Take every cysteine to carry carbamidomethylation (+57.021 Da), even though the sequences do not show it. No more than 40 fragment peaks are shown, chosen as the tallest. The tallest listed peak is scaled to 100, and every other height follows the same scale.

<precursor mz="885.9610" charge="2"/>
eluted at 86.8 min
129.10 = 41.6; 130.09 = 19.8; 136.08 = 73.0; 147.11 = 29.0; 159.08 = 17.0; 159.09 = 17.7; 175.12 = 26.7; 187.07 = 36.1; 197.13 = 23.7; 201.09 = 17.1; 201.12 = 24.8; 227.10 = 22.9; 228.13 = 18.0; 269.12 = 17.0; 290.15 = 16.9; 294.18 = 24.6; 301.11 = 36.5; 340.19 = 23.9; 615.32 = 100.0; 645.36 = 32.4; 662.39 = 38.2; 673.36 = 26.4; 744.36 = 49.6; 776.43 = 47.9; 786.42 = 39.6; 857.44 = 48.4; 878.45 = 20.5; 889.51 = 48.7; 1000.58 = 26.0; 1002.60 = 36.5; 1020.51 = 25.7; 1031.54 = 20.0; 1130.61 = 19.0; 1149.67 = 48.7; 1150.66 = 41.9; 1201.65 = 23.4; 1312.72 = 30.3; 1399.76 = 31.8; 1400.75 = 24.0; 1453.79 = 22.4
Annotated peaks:
- 129.10: y(1)-H2O
- 130.09: y(1)-NH3
- 136.08: imm. Y
- 147.11: y(1)
- 159.08: a(2)
- 187.07: b(2)
- 228.13: LN internal
- 269.12: NGP internal
- 294.18: y(2)
- 301.11: b(3)
- 645.36: y(6)-NH3
- 662.39: y(6)
- 776.43: y(7)
- 889.51: y(8)
- 1002.60: y(9)
- 1149.67: y(10)
- 1312.72: y(11)
- 1399.76: y(12)
Interpretation: DANASYFLLNGPTLFK
ID confidence: near certain, 99%
Mods: none | Elemental formula: C83H123N19O24 | Share of listed intensity explained: 49% | Backbone bonds with an ion: 11 of 15 | Neutral mass: 1769.907 Da

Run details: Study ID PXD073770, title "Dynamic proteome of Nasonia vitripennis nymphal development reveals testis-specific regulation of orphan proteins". Organism(s): Nasonia vitripennis. The digest was prepared with trypsin. Data were collected on Q Exactive HF.